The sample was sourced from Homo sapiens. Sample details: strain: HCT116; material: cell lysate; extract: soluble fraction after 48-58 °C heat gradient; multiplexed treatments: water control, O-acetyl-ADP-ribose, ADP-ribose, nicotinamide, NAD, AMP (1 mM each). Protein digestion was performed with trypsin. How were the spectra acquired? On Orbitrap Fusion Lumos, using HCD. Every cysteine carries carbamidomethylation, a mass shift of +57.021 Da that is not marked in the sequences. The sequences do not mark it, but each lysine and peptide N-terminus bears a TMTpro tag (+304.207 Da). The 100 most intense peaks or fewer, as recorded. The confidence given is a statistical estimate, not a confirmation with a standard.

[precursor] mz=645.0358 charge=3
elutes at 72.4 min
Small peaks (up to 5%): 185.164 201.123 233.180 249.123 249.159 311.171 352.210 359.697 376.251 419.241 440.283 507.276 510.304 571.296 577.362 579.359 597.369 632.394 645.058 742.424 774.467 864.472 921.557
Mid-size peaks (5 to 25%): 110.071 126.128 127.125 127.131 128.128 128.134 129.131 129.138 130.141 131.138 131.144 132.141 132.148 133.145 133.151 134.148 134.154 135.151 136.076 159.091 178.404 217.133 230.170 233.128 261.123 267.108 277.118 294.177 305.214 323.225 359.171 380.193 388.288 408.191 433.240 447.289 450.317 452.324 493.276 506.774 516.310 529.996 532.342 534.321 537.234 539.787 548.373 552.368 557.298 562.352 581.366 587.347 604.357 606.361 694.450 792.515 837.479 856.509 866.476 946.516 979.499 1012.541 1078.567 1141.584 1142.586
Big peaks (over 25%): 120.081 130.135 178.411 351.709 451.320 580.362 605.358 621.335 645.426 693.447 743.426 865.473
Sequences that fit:
1. AASAPYFEVLEK (prob. 99%)
Mods: only the fixed ones
Chemical formula: C78[13C]14H143N15[15N]4O25
Precursor error: +0.1 ppm
Matched intensity: 64%
Cleavages seen: 10 of 11
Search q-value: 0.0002
Species: Homo sapiens
Measured neutral mass: 1932.086 Da
Order not shown by the fragments: P5-Y6
Identified fragments:
immonium F 120.081
tag reporter 126.128
tag reporter 127.125
tag reporter 127.131
tag reporter 128.128
tag reporter 128.134
tag reporter 129.131
tag reporter 129.138
tag reporter 130.135
tag reporter 130.141
tag reporter 131.138
tag reporter 131.144
tag reporter 132.141
tag reporter 132.148
tag reporter 133.145
tag reporter 133.151
tag reporter 134.148
tag reporter 134.154
tag reporter 135.151
immonium Y 136.076
internal PY-CO 233.128
internal FE-CO 249.123
internal PY 261.123
internal FE 277.118
intact tag 305.214
b1 376.251
internal PYF 408.191
b2 447.289
y1 451.320
y1 isotope 452.324
b3-H2O 516.310
b3 534.321
internal PYFE 537.234
y2-H2O 562.352
a4 577.362
y2 580.362
y2 isotope 581.366
b4-H2O 587.347
b4 605.358
b4 isotope 606.361
y3 693.447
y3 isotope 694.450
y4 792.515
a6 837.479
b6 865.473
b6 isotope 866.476
y5 921.557
b7 1012.541
b8 1141.584
b8 isotope 1142.586